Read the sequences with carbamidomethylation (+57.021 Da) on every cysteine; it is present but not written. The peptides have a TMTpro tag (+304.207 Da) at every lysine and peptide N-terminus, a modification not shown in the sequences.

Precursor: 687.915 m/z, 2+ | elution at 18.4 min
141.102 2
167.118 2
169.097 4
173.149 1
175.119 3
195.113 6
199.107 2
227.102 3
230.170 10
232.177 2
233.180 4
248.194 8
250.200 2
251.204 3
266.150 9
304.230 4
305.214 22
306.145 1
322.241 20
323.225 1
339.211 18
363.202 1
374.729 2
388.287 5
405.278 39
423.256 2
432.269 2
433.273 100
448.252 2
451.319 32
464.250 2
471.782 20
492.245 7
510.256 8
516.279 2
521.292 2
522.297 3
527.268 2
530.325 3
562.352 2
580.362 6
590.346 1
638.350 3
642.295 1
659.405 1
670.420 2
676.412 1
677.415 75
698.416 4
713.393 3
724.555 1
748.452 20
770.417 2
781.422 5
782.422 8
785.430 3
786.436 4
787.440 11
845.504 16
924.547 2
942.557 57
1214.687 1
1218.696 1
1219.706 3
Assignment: QPPAPEK 99%
Modifications: only the fixed ones; Elemental formula: C50[13C]14H105N11[15N]4O17; Calculated monoisotopic mass: 1373.8164 Da; Intensity explained: 74%; Backbone bonds with an ion: 6 of 6; Order not fixed by the main ion series: none
Matched peaks: 451.319: y1, 580.362: y2, 677.415: y3, 748.452: y4, 374.729: y4++, 845.504: y5, 423.256: y5++, 942.557: y6, 471.782: y6++, 433.273: b1, 530.325: b2, 698.416: b4, 562.352: y2-H2O, 659.405: y3-H2O, 924.547: y6-H2O, 405.278: a1, 670.420: a4, 141.102: internal PA-CO, 167.118: internal PP-CO, 169.097: internal PA, 195.113: internal PP, 199.107: internal PE-CO, 227.102: internal PE, 266.150: internal PPA, 363.202: internal PPAP, 492.245: internal PPAPE, 305.214: tag ion

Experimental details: The origin of the sample is Rattus norvegicus. Experimental condition: material: whole brain. Protease for the digest: trypsin. Instrument: Orbitrap Fusion; fragmentation: HCD.